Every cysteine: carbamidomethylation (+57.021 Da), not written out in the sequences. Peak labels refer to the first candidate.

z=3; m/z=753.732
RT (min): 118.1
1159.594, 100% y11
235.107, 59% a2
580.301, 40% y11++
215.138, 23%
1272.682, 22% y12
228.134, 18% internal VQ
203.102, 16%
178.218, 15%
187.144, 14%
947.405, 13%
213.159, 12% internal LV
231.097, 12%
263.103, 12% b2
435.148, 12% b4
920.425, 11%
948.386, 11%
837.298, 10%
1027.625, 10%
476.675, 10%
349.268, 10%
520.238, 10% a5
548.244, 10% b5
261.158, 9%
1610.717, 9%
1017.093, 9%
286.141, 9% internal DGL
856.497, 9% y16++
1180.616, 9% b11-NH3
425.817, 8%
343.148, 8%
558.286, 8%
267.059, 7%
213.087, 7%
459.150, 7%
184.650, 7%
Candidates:
1. DFDGLVQVIIPQDESAASVKK	good
Molecular formula: C100H163N25O34
Monoisotopic mass: 2258.1794 Da
Intensity explained: 58%
From protein: Aspartate--tRNA ligase, mitochondrial (DARS2, Q6PI48)
Position in protein: 85-105
Neutral mass: 2258.174 Da
Order not fixed by the main ion series: D1-F2, D3-G4, V6-I9, P11-K21

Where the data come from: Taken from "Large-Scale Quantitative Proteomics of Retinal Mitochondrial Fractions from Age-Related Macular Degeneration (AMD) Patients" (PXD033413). This one is from Homo sapiens. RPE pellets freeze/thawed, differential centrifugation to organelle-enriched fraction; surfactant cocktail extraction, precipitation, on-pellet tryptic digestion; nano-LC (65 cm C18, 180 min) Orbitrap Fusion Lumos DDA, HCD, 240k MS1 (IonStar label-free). Recorded for this sample: material: retinal pigment epithelium, organelle-enriched fraction; clinical group: early AMD (Minnesota Grading System stage 2). The proteins were cleaved with trypsin. The data come from Orbitrap Fusion Lumos.